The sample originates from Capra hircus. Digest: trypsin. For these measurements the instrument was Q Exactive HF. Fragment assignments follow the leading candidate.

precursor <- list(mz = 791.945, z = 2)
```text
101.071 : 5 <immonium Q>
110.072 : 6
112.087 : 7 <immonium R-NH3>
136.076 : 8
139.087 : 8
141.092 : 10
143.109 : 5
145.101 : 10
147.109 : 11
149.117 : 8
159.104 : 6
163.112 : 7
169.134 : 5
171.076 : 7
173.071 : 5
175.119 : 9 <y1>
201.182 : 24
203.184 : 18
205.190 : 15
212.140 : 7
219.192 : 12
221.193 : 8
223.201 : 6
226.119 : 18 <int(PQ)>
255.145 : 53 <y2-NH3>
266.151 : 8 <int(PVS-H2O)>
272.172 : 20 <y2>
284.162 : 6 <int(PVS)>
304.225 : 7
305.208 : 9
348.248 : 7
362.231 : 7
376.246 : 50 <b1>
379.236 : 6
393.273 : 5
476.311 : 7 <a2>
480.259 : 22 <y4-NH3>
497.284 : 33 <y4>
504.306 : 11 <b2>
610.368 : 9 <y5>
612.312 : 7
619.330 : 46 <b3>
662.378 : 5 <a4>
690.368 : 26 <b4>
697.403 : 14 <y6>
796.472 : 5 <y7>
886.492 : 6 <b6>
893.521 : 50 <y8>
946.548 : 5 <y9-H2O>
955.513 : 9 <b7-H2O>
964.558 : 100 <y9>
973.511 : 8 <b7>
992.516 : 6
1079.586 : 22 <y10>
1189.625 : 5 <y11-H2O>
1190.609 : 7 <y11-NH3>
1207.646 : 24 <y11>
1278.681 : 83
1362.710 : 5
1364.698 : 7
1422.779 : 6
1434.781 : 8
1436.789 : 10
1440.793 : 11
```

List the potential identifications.
(itraq8)-AQDAPVSLPQPR
Confidence in the match: firm
Not ruled out: nothing close